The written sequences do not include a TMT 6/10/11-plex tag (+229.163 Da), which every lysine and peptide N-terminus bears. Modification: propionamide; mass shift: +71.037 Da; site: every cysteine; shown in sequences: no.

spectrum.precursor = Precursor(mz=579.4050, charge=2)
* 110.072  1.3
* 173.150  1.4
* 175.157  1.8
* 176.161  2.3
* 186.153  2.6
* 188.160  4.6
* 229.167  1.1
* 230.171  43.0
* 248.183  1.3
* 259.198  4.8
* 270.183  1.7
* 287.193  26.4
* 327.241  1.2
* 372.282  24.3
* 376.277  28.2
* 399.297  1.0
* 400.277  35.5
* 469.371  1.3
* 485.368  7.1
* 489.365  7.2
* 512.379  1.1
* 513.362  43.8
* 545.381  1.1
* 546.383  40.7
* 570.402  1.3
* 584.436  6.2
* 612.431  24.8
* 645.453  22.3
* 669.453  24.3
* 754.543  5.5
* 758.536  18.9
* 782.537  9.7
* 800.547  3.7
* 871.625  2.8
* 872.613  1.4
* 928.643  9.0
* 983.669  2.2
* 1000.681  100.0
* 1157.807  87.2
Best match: GILVGIK
How sure: 98%
Monoisotopic mass: 1156.7949 Da; Precursor mass error: +0.5 ppm; Explained intensity: 77%; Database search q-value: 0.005; Neutral mass: 1156.795 Da; Residues the ladder does not order: none
Fragment matches: whole tag (230.17), a1 (259.20), int LVG (270.18), b1 (287.19), a2 (372.28), y1 (376.28), b2 (400.28), a3 (485.37), y2 (489.37), b3 (513.36), y3 (546.38), p-H2O(2+) (570.40), a4 (584.44), b4 (612.43), y4 (645.45), b5 (669.45), a6 (754.54), y5 (758.54), b6 (782.54), y6 (871.63), p (1157.81)

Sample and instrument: Source organism: Mus musculus. Myelin purified from brain by sucrose gradient; acetone precipitation, DTT reduction, acrylamide alkylation, trypsin digestion, TMTsixplex labelling, OFFGEL fractionation (12 fractions), StageTip desalting; Easy-nLC C18 60 min gradient, Orbitrap Velos HCD top10. Proteins were subjected to digestion with trypsin. MS instrument: LTQ Orbitrap Velos. Where isotope peaks gave a fragment's charge, it was converted to its singly charged m/z.